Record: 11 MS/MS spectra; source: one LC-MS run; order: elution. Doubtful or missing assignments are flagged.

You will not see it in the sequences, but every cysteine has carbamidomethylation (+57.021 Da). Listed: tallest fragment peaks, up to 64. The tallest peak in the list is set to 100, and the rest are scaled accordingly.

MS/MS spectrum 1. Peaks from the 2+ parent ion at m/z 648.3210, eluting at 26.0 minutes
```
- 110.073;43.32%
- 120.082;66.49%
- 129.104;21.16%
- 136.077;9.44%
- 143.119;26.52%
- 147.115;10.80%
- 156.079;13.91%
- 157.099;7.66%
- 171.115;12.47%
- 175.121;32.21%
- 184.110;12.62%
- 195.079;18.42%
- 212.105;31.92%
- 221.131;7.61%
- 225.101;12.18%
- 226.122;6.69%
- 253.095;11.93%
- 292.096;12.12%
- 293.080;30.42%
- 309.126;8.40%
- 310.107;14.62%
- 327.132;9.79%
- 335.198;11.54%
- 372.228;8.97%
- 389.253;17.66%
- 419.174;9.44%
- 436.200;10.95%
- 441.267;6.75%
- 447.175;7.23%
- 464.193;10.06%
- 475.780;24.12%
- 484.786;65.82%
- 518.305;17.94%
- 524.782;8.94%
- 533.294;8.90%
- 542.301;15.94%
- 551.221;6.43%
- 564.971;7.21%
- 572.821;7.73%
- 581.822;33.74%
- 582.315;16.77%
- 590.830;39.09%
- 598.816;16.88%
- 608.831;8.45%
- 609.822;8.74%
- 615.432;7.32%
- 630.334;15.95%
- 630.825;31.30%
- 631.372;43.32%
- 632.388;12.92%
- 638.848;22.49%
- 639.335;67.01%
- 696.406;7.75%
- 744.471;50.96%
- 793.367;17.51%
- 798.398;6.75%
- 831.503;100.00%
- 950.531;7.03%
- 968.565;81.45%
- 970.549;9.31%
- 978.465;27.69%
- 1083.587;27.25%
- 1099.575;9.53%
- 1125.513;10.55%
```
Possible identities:
* GIFGQDEDVTSK (50%)
Peak identities: 120.082 [imm. F], 129.104 [y1-H2O], 143.119 [a2], 147.115 [y1], 171.115 [b2], 335.198 [y3], 793.367 [y7], 1125.513 [y10]

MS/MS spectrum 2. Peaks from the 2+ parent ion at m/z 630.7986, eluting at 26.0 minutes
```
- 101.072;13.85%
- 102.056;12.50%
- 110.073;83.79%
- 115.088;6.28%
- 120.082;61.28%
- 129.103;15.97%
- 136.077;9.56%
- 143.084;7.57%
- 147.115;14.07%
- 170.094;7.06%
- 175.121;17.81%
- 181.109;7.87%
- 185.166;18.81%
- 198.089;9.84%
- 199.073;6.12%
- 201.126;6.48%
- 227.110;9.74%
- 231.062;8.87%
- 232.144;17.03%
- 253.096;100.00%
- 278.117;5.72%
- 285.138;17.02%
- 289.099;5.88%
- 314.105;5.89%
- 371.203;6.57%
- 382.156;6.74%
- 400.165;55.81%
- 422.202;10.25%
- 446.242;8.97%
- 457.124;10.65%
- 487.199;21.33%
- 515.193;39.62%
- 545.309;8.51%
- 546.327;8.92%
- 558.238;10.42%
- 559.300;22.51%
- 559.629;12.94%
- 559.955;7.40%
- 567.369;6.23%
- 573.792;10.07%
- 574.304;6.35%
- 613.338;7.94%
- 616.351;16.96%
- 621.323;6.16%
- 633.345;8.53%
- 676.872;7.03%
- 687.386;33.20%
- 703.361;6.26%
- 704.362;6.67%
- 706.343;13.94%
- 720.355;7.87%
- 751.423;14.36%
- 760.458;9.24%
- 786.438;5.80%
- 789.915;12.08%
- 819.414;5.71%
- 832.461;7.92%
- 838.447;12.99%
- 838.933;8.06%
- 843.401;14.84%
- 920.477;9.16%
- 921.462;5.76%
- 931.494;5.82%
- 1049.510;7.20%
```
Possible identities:
* EDDDVAAVVDGR (90%)
Precursor mass error: +15.6 ppm
Intensity explained: 13%
Bond coverage: 6 of 11
Protein: Glutamine--fructose-6-phosphate aminotransferase [isomerizing] 1 (GFPT1, Q06210)
Organism: Homo sapiens
Residues the ladder does not order: E1-V5, V9-D10
Peak identities: 102.056 [a1], 175.121 [y1], 232.144 [y2], 446.242 [y4], 457.124 [b4-H2O], 545.309 [y5], 616.351 [y6], 687.386 [y7]

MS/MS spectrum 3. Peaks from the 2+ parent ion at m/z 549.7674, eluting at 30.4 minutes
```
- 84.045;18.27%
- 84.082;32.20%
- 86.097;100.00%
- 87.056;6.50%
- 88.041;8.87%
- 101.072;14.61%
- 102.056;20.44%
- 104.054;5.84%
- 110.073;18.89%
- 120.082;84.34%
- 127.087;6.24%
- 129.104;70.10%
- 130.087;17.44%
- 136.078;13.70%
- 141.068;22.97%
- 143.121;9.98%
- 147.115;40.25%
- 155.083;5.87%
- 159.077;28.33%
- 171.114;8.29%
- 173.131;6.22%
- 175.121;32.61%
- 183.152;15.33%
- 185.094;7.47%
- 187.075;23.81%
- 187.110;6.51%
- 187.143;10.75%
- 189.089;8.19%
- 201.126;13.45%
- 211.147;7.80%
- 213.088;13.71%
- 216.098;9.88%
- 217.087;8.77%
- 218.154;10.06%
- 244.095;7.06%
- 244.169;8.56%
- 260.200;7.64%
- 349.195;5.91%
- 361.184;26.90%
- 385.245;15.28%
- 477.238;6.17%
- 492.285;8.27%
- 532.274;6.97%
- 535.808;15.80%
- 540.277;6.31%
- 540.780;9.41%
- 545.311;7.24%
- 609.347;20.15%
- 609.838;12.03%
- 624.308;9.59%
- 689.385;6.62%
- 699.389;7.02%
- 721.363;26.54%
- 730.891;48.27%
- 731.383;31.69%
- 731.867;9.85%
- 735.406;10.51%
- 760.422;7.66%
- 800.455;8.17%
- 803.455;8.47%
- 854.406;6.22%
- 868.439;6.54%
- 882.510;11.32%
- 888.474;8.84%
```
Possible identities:
* ETFPFDQSK (99%)
Precursor mass error: +15.7 ppm
Intensity explained: 37%
Bond coverage: 5 of 8
Protein: Sulfide:quinone oxidoreductase, mitochondrial (SQOR, Q9Y6N5)
Organism: Homo sapiens
Residues the ladder does not order: E1-T2, D6-S8
Peak identities: 84.045 [imm. E-H2O], 84.082 [imm. K-NH3], 88.041 [imm. D], 101.072 [imm. Q], 102.056 [a1], 120.082 [imm. F], 129.104 [y1-H2O], 130.087 [y1-NH3], 147.115 [y1], 213.088 [b2-H2O], 361.184 [y6²⁺], 477.238 [y4], 624.308 [y5], 721.363 [y6], 868.439 [y7]

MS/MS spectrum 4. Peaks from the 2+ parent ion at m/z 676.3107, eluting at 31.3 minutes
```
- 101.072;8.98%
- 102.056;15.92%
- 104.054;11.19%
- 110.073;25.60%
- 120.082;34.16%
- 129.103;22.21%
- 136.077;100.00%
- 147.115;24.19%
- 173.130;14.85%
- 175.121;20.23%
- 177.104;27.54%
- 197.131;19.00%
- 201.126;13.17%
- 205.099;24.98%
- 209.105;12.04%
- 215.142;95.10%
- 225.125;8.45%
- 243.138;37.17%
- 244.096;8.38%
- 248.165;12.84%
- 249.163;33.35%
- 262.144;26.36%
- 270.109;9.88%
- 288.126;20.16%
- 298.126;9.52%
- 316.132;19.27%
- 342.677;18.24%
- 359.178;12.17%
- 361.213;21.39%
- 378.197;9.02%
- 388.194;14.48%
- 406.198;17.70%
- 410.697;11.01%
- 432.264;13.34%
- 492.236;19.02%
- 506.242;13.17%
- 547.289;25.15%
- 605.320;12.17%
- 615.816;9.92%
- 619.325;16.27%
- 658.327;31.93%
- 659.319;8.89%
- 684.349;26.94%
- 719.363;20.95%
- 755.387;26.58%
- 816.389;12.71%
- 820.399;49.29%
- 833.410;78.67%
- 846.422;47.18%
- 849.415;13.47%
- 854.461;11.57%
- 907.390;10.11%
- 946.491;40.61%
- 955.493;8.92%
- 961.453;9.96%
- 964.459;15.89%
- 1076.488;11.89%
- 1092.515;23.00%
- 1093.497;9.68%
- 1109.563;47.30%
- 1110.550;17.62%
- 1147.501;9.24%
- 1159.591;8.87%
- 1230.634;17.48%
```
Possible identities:
* GFADDPTELACR (90%)
Precursor mass error: +14.4 ppm
Intensity explained: 13%
Bond coverage: 5 of 11
Protein: Prostaglandin F2 receptor negative regulator (PTGFRN, Q9P2B2)
Organism: Homo sapiens
Residues the ladder does not order: G1-F2, P6-C11
Peak identities: 102.056 [imm. E], 120.082 [imm. F], 175.121 [y1], 177.104 [a2], 205.099 [b2], 846.422 [y7], 961.453 [y8], 1076.488 [y9]

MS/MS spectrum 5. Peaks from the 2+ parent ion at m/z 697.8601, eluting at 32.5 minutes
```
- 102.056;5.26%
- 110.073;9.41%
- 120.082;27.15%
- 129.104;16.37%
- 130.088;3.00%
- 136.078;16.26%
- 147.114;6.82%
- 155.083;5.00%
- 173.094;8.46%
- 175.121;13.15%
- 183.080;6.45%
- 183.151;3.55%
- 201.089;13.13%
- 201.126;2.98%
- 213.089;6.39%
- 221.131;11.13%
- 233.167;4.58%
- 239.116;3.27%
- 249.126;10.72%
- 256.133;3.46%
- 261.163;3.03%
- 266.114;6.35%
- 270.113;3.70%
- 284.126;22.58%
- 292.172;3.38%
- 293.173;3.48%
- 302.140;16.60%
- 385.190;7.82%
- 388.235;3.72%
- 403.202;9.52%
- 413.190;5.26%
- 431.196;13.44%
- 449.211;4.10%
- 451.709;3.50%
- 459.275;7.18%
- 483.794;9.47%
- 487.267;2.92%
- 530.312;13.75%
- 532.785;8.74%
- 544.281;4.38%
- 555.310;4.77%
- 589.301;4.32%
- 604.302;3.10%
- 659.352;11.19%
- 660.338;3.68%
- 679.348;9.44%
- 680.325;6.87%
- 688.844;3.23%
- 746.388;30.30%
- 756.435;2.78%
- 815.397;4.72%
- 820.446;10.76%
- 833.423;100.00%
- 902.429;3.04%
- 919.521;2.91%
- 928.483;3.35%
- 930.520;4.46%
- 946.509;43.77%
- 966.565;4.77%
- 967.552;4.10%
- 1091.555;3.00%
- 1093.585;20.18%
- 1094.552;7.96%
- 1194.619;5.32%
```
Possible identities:
* EATFLSSEAANVR (99%)
Precursor mass error: +15.7 ppm
Intensity explained: 66%
Bond coverage: 10 of 12
Protein: Tumor necrosis factor alpha-induced protein 2 (TNFAIP2, Q03169)
Organism: Homo sapiens
Residues the ladder does not order: E1-A2, N11-V12
Peak identities: 102.056 [a1], 120.082 [imm. F], 173.094 [a2], 175.121 [y1], 183.080 [b2-H2O], 201.089 [b2], 201.126 [int LS], 221.131 [int TF-CO], 233.167 [int FL-CO], 249.126 [int TF], 261.163 [int FL], 284.126 [b3-H2O], 302.140 [b3], 388.235 [y3], 431.196 [b4-H2O], 449.211 [b4], 459.275 [y4], 530.312 [y5], 544.281 [b5-H2O], 589.301 [y11-NH3²⁺], 659.352 [y6], 688.844 [precursor-H2O²⁺], 746.388 [y7], 833.423 [y8], 928.483 [y9-H2O], 946.509 [y9], 1093.585 [y10], 1194.619 [y11]

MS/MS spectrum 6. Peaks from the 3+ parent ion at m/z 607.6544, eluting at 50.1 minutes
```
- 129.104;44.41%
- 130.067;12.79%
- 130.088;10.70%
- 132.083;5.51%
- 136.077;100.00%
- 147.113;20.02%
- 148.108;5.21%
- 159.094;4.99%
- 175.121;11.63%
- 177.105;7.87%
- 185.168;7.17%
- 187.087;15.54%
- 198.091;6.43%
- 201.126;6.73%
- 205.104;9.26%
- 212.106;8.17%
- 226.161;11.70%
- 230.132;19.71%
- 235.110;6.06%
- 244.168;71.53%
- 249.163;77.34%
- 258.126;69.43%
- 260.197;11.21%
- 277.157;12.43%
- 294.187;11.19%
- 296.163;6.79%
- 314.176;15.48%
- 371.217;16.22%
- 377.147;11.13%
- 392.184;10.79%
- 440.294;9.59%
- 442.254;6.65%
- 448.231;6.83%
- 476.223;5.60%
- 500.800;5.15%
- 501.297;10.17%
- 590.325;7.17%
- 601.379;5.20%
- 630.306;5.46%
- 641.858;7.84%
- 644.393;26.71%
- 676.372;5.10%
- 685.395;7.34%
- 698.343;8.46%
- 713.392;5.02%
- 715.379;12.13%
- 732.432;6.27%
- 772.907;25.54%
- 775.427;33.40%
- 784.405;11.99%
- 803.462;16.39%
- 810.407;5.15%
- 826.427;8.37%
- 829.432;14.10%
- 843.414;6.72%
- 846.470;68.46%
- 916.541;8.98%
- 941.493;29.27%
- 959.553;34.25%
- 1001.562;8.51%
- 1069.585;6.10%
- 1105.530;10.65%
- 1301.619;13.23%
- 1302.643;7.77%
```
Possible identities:
* YIDFGGVKPMGSEPVPK (99%)
Precursor mass error: +12.9 ppm
Intensity explained: 45%
Bond coverage: 10 of 16
Protein: Electrogenic aspartate/glutamate antiporter SLC25A13, mitochondrial (SLC25A13, Q9UJS0)
Organism: Homo sapiens
Residues the ladder does not order: G5-V7, P9-M10, G11-E13, P14-V15
Peak identities: 129.104 [y1-H2O], 130.088 [y1-NH3], 136.077 [imm. Y], 147.113 [y1], 244.168 [y2], 249.163 [a2], 277.157 [b2], 294.187 [int PVP], 377.147 [int DFGG], 392.184 [b3], 440.294 [y4], 641.858 [y13²⁺], 713.392 [y7], 715.379 [y14²⁺], 772.907 [y15²⁺], 826.427 [y8-H2O], 829.432 [y16²⁺], 941.493 [y9], 1069.585 [y10]

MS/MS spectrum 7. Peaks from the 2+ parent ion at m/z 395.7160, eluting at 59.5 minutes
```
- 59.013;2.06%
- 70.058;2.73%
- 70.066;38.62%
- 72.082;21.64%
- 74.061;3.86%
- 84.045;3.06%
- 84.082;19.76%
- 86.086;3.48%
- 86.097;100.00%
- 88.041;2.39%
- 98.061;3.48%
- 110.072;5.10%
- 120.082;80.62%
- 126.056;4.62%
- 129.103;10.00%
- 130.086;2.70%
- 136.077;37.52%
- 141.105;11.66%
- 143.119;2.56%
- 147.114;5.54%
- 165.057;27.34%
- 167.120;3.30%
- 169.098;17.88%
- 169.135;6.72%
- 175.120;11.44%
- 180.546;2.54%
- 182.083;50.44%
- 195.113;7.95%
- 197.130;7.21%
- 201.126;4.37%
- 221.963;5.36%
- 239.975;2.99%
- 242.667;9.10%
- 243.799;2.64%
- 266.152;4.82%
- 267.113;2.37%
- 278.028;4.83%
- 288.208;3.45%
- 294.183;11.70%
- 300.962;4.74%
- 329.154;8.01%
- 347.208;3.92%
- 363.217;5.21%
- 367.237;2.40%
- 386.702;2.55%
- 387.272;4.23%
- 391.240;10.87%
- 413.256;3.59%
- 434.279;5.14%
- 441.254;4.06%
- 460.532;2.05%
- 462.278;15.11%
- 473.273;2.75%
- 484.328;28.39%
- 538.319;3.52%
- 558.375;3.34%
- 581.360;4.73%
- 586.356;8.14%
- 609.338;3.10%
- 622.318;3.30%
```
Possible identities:
* APPPVFY (75%)
Peak identities: 70.066 [imm. P], 72.082 [imm. V], 120.082 [imm. F], 136.077 [imm. Y], 141.105 [a2], 167.120 [int PP-CO], 169.098 [b2], 169.135 [int PV-CO], 182.083 [y1], 195.113 [int PP], 197.130 [int PV], 266.152 [b3], 294.183 [int PPV], 329.154 [y2], 386.702 [precursor-H2O²⁺], 391.240 [int PPPV], 434.279 [a5], 441.254 [int PPVF], 462.278 [b5], 609.338 [b6], 622.318 [y5]

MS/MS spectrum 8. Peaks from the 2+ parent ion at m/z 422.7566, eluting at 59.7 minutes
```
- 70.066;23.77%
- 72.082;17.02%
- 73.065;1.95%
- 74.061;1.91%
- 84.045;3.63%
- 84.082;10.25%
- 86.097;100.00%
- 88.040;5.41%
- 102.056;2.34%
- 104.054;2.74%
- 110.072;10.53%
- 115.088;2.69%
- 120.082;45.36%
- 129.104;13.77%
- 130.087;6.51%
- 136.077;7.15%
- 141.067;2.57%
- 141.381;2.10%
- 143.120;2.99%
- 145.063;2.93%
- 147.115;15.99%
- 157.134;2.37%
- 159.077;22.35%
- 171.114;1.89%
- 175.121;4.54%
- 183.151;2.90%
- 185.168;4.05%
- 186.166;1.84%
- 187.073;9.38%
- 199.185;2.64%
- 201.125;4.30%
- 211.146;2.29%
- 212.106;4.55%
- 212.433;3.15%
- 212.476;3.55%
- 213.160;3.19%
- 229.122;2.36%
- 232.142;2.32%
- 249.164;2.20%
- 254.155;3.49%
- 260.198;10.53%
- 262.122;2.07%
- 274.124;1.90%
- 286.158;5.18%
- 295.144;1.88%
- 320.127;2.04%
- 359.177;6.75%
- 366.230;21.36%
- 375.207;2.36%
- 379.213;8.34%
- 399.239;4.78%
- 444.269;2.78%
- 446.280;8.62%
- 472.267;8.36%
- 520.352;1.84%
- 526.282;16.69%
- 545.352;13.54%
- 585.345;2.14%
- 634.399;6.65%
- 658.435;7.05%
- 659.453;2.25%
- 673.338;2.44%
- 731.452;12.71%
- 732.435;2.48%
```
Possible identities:
* DAIVWLK (98%)
Precursor mass error: +15.6 ppm
Intensity explained: 49%
Bond coverage: 5 of 6
Protein: Asparagine--tRNA ligase, cytoplasmic (NARS1, O43776)
Organism: Homo sapiens
Residues the ladder does not order: D1-A2
Peak identities: 72.082 [imm. V], 84.082 [imm. K-NH3], 86.097 [imm. L/I], 88.040 [a1], 129.104 [y1-H2O], 130.087 [y1-NH3], 147.115 [y1], 159.077 [a2], 185.168 [int IV-CO], 187.073 [b2], 213.160 [int IV], 260.198 [y2], 286.158 [int VW], 446.280 [y3], 545.352 [y4], 658.435 [y5]

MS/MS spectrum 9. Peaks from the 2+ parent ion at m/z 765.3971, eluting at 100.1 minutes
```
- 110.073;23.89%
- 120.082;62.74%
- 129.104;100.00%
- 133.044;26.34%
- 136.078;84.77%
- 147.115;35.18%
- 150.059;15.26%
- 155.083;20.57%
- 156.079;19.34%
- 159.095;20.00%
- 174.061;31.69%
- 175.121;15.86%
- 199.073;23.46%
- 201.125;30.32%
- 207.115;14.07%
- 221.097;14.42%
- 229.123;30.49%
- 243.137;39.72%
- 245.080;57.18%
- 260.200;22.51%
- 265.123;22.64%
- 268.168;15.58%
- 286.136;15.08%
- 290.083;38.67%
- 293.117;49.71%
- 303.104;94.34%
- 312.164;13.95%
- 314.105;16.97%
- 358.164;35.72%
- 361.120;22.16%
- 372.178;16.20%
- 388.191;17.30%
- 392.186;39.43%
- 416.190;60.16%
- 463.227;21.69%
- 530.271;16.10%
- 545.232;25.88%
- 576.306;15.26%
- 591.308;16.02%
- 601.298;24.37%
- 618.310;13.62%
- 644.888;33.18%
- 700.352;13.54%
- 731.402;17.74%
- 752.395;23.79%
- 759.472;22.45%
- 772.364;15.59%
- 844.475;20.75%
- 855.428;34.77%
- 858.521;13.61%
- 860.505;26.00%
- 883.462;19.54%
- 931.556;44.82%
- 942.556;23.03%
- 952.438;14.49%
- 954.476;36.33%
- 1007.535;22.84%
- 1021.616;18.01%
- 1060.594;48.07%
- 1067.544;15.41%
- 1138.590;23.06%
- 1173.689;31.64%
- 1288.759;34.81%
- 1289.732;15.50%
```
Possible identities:
* DLYALAMGYSGQLK (99%)
Precursor mass error: +13.1 ppm
Intensity explained: 26%
Bond coverage: 7 of 13
Protein: THO complex subunit 2 (THOC2, Q8NI27)
Organism: Homo sapiens
Residues the ladder does not order: D1-L2, A6-M7, G8-Q12
Peak identities: 129.104 [y1-H2O], 136.078 [imm. Y], 147.115 [y1], 201.125 [a2], 229.123 [b2], 260.200 [y2], 392.186 [b3], 463.227 [b4], 576.306 [b5], 752.395 [y7], 954.476 [y9], 1067.544 [y10], 1138.590 [y11]

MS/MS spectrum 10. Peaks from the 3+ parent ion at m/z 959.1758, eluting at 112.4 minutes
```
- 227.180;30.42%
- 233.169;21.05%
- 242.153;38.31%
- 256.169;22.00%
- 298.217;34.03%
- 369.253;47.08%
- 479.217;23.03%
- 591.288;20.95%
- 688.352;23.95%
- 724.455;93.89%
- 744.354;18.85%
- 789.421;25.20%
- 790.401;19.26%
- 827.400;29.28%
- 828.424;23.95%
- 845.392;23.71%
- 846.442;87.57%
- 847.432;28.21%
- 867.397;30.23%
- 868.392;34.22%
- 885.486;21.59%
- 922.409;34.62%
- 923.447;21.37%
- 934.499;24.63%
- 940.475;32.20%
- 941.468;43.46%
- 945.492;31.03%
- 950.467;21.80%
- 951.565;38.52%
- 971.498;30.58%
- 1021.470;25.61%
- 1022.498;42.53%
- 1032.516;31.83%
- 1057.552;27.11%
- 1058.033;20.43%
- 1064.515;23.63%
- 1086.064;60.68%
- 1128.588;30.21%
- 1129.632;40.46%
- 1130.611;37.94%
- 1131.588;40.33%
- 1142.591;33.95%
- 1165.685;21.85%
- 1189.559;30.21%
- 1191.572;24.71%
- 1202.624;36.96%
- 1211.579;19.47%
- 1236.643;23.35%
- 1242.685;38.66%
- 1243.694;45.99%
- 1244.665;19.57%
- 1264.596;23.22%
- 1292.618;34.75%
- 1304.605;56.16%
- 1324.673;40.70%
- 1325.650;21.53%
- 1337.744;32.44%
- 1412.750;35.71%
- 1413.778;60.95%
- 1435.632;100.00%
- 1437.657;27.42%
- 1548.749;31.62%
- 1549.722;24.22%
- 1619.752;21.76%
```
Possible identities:
* AGLYGEIGATGDFGDIGDTINLPGRPGLK at M+1 (90%)
Intensity explained: 21%
Bond coverage: 10 of 28
Protein: Collagen alpha-2(IV) chain (COL4A2, P08572)
Organism: Homo sapiens
Residues the ladder does not order: A1-L3, Y4-E6, A9-T10, G11-D12, F13-I16, G17-D18, T19-I20, N21-L22, P23-K29
Peak identities: 242.153 [b3], 591.288 [b6], 724.455 [y7], 885.486 [y17²⁺], 934.499 [y18-NH3²⁺], 951.565 [y9], 971.498 [y19²⁺], 1057.552 [y21²⁺], 1086.064 [y22²⁺], 1142.591 [y23²⁺], 1165.685 [y11], 1337.744 [y13]

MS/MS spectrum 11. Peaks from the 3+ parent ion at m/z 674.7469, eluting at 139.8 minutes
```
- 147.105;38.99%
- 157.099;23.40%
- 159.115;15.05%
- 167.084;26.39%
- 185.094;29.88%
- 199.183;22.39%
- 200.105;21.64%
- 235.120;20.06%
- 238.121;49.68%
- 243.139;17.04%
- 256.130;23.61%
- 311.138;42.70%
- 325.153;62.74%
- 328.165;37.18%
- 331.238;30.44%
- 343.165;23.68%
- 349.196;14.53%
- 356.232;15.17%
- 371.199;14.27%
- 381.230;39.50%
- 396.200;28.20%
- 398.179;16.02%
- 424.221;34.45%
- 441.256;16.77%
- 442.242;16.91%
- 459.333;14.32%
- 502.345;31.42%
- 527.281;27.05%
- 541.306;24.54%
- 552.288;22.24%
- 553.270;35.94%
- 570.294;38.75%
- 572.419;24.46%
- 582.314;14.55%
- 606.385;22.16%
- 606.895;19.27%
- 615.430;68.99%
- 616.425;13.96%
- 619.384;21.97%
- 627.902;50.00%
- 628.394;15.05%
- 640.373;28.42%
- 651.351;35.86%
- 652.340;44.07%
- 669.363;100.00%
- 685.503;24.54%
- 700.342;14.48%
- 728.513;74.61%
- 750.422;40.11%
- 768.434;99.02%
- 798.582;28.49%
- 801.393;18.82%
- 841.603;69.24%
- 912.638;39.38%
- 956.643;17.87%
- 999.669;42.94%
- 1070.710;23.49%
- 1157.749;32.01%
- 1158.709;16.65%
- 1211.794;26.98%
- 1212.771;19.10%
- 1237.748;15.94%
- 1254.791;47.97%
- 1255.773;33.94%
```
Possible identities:
* QAQIEVVPSASALIIK[+43.0058]ALK (90%)
Precursor mass error: +15.0 ppm
Intensity explained: 66%
Bond coverage: 15 of 18
Protein: Large ribosomal subunit protein uL11 (RPL12, P30050)
Organism: Homo sapiens
Residues the ladder does not order: Q1-A2, A17-K19
Peak identities: 157.099 [int PS-CO], 167.084 [int PS-H2O], 185.094 [int PS], 200.105 [b2], 238.121 [int PSA-H2O], 243.139 [int IE], 256.130 [int PSA], 311.138 [b3-NH3], 328.165 [b3], 331.238 [y3], 343.165 [int PSAS], 356.232 [int IK[+43.0058]A], 371.199 [int QIE], 424.221 [b4-NH3], 441.256 [b4], 502.345 [y4], 552.288 [b5-H2O], 553.270 [b5-NH3], 570.294 [b5], 615.430 [y5], 619.384 [y12-NH3²⁺], 627.902 [y12²⁺], 651.351 [b6-H2O], 652.340 [b6-NH3], 669.363 [b6], 728.513 [y6], 750.422 [b7-H2O], 768.434 [b7], 841.603 [y7], 912.638 [y8], 999.669 [y9], 1070.710 [y10], 1157.749 [y11], 1237.748 [y12-NH3], 1254.791 [y12]

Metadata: Sampled organism(s): Homo sapiens. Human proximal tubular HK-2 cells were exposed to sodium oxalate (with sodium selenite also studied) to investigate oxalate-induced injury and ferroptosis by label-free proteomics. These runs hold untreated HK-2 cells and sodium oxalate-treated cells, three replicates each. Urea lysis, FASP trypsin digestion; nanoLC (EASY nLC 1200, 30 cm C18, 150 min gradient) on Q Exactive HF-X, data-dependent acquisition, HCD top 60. Conditions of this sample: strain: HK-2; material: cells. Proteolytic enzyme: trypsin. Acquired with HCD fragmentation.